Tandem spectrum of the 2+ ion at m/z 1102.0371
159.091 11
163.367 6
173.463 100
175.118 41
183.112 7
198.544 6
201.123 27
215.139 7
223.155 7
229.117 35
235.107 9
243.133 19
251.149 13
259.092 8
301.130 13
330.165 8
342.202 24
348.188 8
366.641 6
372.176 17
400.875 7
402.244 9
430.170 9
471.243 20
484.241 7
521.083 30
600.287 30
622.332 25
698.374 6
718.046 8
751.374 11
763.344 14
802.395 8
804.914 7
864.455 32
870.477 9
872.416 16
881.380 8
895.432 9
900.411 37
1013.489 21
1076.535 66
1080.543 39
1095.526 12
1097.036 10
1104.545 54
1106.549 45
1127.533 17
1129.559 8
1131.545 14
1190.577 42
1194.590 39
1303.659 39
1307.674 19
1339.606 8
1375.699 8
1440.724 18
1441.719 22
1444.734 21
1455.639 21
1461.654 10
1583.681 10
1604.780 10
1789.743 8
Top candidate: DLIEEYHLNPDLEGYNLR
Posterior probability: 0.99
Elemental formula: C98H147N25O33
Calculated mass: 2202.0593 Da
Matched intensity: 53%
Bond coverage: 13 of 17
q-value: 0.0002
Fragment matches:
y1: 175.118
a2: 201.123
IE-CO internal: 215.139
HL-CO internal: 223.155
b2: 229.117
IE internal: 243.133
HL internal: 251.149
EE internal: 259.092
YH internal: 301.130
b3: 342.202
IEE internal: 372.176
y3: 402.244
EYH internal: 430.170
b4: 471.243
b5: 600.287
y5: 622.332
y6: 751.374
b6: 763.344
y13++: 802.395
y7: 864.455
a7: 872.416
b7: 900.411
b8: 1013.489
y9: 1076.535
b9: 1127.533
y10: 1190.577
y11: 1303.659
b11: 1339.606
y12: 1440.724
y12 13C: 1441.719

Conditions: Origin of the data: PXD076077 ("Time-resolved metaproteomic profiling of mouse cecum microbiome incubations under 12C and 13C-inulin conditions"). Protease used: trypsin. Peptides were fragmented with HCD and the spectra were recorded on Orbitrap Fusion.